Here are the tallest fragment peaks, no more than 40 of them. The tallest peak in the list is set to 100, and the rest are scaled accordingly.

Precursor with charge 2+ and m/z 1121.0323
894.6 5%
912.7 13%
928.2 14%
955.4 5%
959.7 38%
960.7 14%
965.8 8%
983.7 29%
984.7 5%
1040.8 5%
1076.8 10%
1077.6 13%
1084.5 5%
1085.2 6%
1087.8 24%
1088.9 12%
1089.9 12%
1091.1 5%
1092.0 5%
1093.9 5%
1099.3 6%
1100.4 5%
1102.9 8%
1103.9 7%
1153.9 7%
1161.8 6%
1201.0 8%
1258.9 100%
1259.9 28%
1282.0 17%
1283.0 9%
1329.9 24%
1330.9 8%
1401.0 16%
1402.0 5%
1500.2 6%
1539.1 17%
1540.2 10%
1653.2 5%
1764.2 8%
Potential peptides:
1. EGEAPEEVAAPGPVDDSLPSFK, probability 90%
Chemical formula: C98H149N23O37 | Theoretical neutral mass: 2240.0485 Da | Mass error: +0.7 ppm | Bonds covered: 5 of 21 | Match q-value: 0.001 | From protein: CRAL-TRIO domain-containing protein (SELMODRAFT_124840, D8SU07) | Protein's organism: Selaginella moellendorffii | Residues whose order the peaks leave open: E1-A4, P5-V8, G12-K22
Annotated peaks:
894.6 5% b9-H2O
912.7 13% b9
928.2 14% y18 2+
955.4 5% none
959.7 38% none
960.7 14% none
965.8 8% none
983.7 29% b10
984.7 5% b10 isotope
1040.8 5% none
1076.8 10% none
1077.6 13% none
1084.5 5% none
1085.2 6% none
1087.8 24% y10-NH3
1088.9 12% y10-NH3 isotope
1089.9 12% none
1091.1 5% none
1092.0 5% none
1093.9 5% none
1099.3 6% none
1100.4 5% none
1102.9 8% none
1103.9 7% none
1153.9 7% none
1161.8 6% y11
1201.0 8% none
1258.9 100% y12
1259.9 28% y12 isotope
1282.0 17% none
1283.0 9% none
1329.9 24% y13
1330.9 8% y13 isotope
1401.0 16% y14
1402.0 5% y14 isotope
1500.2 6% none
1539.1 17% none
1540.2 10% none
1653.2 5% none
1764.2 8% none

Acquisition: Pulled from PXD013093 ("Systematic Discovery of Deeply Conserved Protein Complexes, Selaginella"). Origin (species): Selaginella moellendorffii. Experimental condition: run type: fraction series; material: green tissue; extract: native protein extract, size exclusion chromatography; fraction: SEC fraction 20. Protease used: trypsin. The instrument in this experiment was Orbitrap Fusion Lumos. Fragment m/z values are accurate only to about 0.5.